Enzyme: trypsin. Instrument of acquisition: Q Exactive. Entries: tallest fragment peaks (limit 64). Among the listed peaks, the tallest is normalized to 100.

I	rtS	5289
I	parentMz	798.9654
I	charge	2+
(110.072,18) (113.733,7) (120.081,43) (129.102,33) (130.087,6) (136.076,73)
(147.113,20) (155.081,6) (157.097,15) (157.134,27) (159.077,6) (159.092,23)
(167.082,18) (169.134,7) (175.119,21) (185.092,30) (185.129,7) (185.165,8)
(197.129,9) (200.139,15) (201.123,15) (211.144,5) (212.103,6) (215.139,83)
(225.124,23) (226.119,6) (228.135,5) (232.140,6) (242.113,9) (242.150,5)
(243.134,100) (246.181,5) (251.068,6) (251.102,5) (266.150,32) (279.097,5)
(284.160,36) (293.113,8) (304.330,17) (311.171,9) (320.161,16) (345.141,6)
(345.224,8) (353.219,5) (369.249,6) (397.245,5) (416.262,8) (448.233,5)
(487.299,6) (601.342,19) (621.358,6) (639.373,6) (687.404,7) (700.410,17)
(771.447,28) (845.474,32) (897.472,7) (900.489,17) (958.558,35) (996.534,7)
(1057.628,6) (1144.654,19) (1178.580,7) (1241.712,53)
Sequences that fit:
* ELIPSVLSADNLVVK (very strong)
Molecular formula: C72H125N17O23
Theoretical neutral mass: 1595.9134 Da
Intensity explained: 46%
Bonds covered: 9 of 14
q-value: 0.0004
Observed mass: 1595.916 Da
Order taken from the database: E1-L2, S8-A9, D10-V13
Fragment annotation:
y1-H2O	129.102
y1-NH3	130.087
y1	147.113
a2	215.139
b2-H2O	225.124
b2	243.134
y2	246.181
int PSV-H2O	266.150
int PSV	284.160
int IPSV	397.245
y12(2+)	621.358
b6	639.373
y6	687.404
y8	845.474
y9	958.558
y10	1057.628
y11	1144.654
y12	1241.712